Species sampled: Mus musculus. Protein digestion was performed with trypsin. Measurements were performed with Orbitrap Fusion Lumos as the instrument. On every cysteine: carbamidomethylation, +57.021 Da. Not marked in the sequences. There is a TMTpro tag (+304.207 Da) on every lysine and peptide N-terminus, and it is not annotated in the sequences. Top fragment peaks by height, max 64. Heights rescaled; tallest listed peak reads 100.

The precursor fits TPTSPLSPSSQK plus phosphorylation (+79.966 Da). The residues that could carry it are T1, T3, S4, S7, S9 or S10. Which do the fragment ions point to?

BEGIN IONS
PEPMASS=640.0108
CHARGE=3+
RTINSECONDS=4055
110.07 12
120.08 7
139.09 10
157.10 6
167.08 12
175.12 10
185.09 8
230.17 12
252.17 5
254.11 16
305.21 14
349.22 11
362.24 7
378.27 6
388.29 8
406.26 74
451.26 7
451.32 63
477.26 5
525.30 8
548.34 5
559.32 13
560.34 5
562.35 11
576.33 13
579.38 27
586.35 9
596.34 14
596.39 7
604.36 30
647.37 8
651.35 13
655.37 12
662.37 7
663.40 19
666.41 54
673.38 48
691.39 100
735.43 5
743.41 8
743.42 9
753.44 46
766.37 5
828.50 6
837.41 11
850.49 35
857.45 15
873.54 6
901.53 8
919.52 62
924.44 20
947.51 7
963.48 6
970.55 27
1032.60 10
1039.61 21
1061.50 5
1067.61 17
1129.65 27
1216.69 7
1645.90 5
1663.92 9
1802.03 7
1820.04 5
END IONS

The assignment to S7 agrees with y4 at 753.44 and y5 at 850.49, while the assignment to S9 does not. Placement on S7 fits b4 at 691.39 and b6 at 901.53; placement on S4 does not. When tested against y3 at 666.41, y4 at 753.44 and y5 at 850.49, the placement at S7 holds and the placement at S10 does not. site: S7 | peptide: TPTSPLS[+79.9663]PSSQK.

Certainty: very high
Interpreted peaks: internal SP-CO 157.10; internal SP-H2O 167.08; internal SP 185.09; cleaved tag 305.21; a1 378.27; b1 406.26; y1 451.32; y2-NH3 562.35; y2 579.38; b3-H2O 586.35; b3 604.36; a4 663.40; y3 666.41; b4-H2O 673.38; b4 691.39; y4-H2O 735.43; y4 753.44; y5 850.49; a6 873.54; b6 901.53; y6-H3PO4 919.52; b7-H3PO4 970.55; y7-H3PO4 1032.60; b8-H3PO4 1067.61; y8-H3PO4 1129.65; y9-H3PO4 1216.69